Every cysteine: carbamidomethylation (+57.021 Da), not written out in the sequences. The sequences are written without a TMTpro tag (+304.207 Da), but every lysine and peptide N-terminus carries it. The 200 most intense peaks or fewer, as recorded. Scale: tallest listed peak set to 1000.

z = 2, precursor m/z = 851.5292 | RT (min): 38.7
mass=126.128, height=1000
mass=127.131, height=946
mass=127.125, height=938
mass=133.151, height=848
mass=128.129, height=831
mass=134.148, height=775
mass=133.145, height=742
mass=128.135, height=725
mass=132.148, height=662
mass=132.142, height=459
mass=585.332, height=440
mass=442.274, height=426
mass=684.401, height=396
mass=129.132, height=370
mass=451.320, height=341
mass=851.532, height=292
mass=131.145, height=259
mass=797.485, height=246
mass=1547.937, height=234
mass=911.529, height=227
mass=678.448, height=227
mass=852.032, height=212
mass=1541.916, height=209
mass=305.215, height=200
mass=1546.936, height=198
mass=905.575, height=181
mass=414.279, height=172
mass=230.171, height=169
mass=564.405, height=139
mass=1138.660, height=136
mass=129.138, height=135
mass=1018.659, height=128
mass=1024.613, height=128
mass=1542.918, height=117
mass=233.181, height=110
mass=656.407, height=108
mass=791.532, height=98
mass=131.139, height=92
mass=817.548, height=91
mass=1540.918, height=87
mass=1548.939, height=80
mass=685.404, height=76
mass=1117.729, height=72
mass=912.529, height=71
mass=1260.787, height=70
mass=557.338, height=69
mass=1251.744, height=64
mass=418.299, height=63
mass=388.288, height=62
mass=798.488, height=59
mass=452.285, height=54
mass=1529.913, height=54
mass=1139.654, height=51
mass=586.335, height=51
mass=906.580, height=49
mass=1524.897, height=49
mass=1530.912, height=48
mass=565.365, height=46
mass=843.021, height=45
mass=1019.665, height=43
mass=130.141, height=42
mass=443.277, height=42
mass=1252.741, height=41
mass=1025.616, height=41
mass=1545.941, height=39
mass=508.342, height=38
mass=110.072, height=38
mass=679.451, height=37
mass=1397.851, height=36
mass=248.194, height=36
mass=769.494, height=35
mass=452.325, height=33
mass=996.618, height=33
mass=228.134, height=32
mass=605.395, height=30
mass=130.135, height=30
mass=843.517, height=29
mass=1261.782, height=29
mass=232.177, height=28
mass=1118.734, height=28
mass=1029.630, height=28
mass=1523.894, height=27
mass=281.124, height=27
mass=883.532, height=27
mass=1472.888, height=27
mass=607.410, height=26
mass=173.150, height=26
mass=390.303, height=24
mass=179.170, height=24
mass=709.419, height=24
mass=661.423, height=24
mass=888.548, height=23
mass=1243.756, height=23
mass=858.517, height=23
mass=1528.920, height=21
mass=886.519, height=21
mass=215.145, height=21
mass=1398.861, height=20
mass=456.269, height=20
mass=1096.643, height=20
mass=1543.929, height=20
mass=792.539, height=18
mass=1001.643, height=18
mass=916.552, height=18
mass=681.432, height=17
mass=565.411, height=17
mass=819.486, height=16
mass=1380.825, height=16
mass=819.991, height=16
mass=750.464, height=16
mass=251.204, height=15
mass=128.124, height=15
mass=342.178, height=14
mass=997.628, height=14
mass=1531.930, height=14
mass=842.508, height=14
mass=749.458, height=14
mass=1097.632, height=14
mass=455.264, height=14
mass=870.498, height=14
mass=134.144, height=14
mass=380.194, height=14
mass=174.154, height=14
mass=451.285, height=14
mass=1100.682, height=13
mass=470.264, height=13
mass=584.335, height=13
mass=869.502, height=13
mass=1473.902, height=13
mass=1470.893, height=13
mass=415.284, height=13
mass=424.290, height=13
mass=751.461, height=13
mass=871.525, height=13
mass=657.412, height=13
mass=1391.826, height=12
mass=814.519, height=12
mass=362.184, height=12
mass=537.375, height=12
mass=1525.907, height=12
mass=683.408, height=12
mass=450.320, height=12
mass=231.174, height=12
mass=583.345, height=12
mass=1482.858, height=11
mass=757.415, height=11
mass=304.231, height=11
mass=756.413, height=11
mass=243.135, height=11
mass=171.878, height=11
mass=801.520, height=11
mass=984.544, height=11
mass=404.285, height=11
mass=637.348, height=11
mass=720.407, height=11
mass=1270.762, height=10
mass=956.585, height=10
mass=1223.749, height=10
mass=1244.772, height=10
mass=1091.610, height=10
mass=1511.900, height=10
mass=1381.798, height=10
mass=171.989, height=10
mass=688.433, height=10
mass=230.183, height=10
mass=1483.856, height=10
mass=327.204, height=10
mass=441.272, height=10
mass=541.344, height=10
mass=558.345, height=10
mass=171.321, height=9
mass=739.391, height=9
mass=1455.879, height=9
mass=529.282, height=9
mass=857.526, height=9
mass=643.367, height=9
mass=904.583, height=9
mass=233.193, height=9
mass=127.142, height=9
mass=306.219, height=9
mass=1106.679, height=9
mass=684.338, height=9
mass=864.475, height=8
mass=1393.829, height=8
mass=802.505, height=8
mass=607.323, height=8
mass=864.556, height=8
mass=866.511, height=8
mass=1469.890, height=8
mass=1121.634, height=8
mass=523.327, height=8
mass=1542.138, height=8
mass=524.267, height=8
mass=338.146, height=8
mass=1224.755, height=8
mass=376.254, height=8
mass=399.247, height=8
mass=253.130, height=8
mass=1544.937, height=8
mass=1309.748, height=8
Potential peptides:
* HE[+14.0157]VININLK: 90%
Calculated monoisotopic mass: 1701.0434 Da | Explained intensity: 82% | Protein's organism: Homo sapiens | Observed mass: 1701.044 Da | Order not shown by the fragments: none
Marked peaks: 451.320 [y1], 564.405 [y2], 678.448 [y3], 791.532 [y4], 905.575 [y5], 1018.659 [y6], 1117.729 [y7], 1260.787 [y8], 442.274 [b1], 585.332 [b2], 684.401 [b3], 797.485 [b4], 399.247 [b4^2], 911.529 [b5], 456.269 [b5^2], 1024.613 [b6], 1138.660 [b7], 1251.744 [b8], 661.423 [y3-17], 888.548 [y5-17], 1243.756 [y8-17], 1121.634 [b7-17], 414.279 [a1], 557.338 [a2], 656.407 [a3], 769.494 [a4], 883.532 [a5], 996.618 [a6], 1223.749 [a8], 843.021 [prec-17^2], 851.532 [prec^2], 228.134 [internal-IN], 243.135 [internal-E[+14.0157]V], 327.204 [internal-VIN], 342.178 [internal-NIN], 455.264 [internal-ININ], 470.264 [internal-E[+14.0157]VIN], 110.072 [imm H], 305.215 [tag ion], 126.128 [reporter], 127.125 [reporter], 127.131 [reporter], 128.124 [reporter], 128.129 [reporter], 128.135 [reporter], 129.132 [reporter], 129.138 [reporter], 130.135 [reporter], 130.141 [reporter], 131.139 [reporter], 131.145 [reporter], 132.142 [reporter], 132.148 [reporter], 133.145 [reporter], 133.151 [reporter], 134.144 [reporter], 134.148 [reporter], 306.219 [tag ion 13C], 415.284 [a1 13C], 443.277 [b1 13C], 452.325 [y1 13C], 558.345 [a2 13C], 565.411 [y2 13C], 586.335 [b2 13C], 657.412 [a3 13C], 679.451 [y3 13C], 685.404 [b3 13C], 792.539 [y4 13C], 798.488 [b4 13C], 843.517 [prec-17^2 13C], 852.032 [prec^2 13C], 906.580 [y5 13C], 912.529 [b5 13C], 997.628 [a6 13C], 1019.665 [y6 13C], 1025.616 [b6 13C], 1118.734 [y7 13C], 1139.654 [b7 13C], 1224.755 [a8 13C], 1252.741 [b8 13C], 1261.782 [y8 13C]

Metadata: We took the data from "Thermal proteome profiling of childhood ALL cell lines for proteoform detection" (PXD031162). The specimen is from Homo sapiens. Experimental condition: material: cells; health: childhood B cell precursor acute lymphoblastic leukemia; extract: soluble protein after heat treatment; fraction: 56. The digest was prepared with trypsin. Fragmentation: HCD; instrument: Q Exactive HF.